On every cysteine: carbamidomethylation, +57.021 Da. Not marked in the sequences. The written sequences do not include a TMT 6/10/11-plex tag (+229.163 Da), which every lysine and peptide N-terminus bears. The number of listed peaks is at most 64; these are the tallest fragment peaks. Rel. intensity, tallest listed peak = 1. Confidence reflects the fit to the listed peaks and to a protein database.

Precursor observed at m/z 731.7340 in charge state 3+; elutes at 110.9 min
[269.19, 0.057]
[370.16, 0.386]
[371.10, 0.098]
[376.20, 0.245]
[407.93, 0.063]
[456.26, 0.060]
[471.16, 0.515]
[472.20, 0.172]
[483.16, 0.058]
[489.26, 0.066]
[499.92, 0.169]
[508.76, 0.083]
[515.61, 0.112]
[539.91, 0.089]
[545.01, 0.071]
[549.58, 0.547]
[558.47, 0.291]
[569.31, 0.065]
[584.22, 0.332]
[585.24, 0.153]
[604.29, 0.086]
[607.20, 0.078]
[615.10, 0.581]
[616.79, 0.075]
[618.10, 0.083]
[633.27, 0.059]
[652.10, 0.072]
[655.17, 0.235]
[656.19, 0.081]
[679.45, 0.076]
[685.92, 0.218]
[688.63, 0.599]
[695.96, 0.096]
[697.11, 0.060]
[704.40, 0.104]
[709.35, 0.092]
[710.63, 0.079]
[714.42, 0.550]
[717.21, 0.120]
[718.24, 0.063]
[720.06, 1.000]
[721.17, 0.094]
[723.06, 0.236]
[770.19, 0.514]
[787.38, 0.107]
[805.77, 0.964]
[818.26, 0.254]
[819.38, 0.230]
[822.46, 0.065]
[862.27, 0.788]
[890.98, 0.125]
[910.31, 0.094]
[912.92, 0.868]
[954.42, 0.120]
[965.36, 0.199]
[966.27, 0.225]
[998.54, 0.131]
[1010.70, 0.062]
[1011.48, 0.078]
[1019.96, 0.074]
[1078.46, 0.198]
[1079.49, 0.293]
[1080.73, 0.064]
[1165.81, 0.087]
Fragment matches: y2 +LH at 269.19, y3 +T at 370.16, y4 +T at 471.16, y5 +I at 584.22, y6 +A at 655.17, y7 +Y at 818.26, y8 +F at 965.36, y8 2+ at 483.16, y9 +L at 1078.46, y9 2+ at 539.91, y11 2+ +SV at 633.27, b4 at 618.10, b8 2+ at 508.76, b9 2+ +V at 558.47, b10 2+ +L at 615.10, b11 2+ +F at 688.63, b12 2+ +Y at 770.19, b13 2+ +A at 805.77, b14 2+ +I at 862.27, b15 2+ +T at 912.92, b17 2+ +TL at 1019.96, b2-H2O at 456.26, b11-H2O 2+ at 679.45, y3 iso1 at 371.10, y4 iso1 at 472.20, y5 iso1 at 585.24, y6 iso1 at 656.19
Proposed peptide: MLGSPVDSVLFYAITTLH
Reliability: 0.90
Not ruled out: nothing close
PTMs: only the fixed ones | Molecular formula: C99[13C]4H162N21[15N]O28S | Intensity explained: 57% | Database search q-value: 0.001 | Protein's organism: Homo sapiens | Specificity: one end was not made by the enzyme

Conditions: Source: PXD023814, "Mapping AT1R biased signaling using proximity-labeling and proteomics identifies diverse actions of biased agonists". Sample from Homo sapiens. Conditions of this sample: material: cells (streptavidin-enriched proximity-labeled proteins); genotype: doxycycline-inducible AT1R-APEX overexpression; extract: biotin-streptavidin enrichment; method: TMT multiplexed labeling, Orbitrap. Digest: trypsin. The spectra were recorded with CID fragmentation. Expect fragment mass errors of up to 0.5 m/z.